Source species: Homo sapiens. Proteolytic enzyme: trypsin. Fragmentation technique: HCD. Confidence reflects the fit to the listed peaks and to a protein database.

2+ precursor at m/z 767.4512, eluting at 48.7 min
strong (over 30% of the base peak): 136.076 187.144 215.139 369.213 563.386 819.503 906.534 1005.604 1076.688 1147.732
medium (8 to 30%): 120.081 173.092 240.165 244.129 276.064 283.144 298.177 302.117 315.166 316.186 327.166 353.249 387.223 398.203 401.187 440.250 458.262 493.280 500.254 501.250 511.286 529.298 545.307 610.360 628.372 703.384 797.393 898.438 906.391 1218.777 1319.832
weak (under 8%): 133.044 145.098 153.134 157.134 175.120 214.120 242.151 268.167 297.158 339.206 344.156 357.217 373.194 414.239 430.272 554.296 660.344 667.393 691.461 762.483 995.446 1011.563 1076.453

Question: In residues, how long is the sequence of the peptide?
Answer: 16 residues in total.

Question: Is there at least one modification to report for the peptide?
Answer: Yes. What should be reported: a heavy SILAC label on K16.

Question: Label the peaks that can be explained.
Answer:
153.134  y1
240.165  y2
353.249  y3
563.386  y5
762.483  y7
819.503  y8
906.534  y9
1005.604  y10
215.139  b2
316.186  b3
387.223  b4
458.262  b5
529.298  b6
628.372  b7
298.177  b3-18
369.213  b4-18
440.250  b5-18
511.286  b6-18
610.360  b7-18
187.144  a2
430.272  a5
145.098  internal TA-28
173.092  internal TA
214.120  internal AAA
242.151  internal AAV
244.129  internal TAA
297.158  internal AQP
315.166  internal TAAA
339.206  internal QPI
344.156  internal SGAQ
357.217  internal LTAA

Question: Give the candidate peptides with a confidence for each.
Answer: {"TLTAAAVSGAQPILSK[+6.0201]": "99%"}

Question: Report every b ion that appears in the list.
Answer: b2, b3, b4, b5, b6 and b7.

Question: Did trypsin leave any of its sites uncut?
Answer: It has none.

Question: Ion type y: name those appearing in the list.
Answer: y1, y2, y3, y5, y7, y8, y9 and y10.

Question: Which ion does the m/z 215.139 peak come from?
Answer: m/z 215.139 is assigned as b2, that is, the first 2 residues (TL), charge 1+.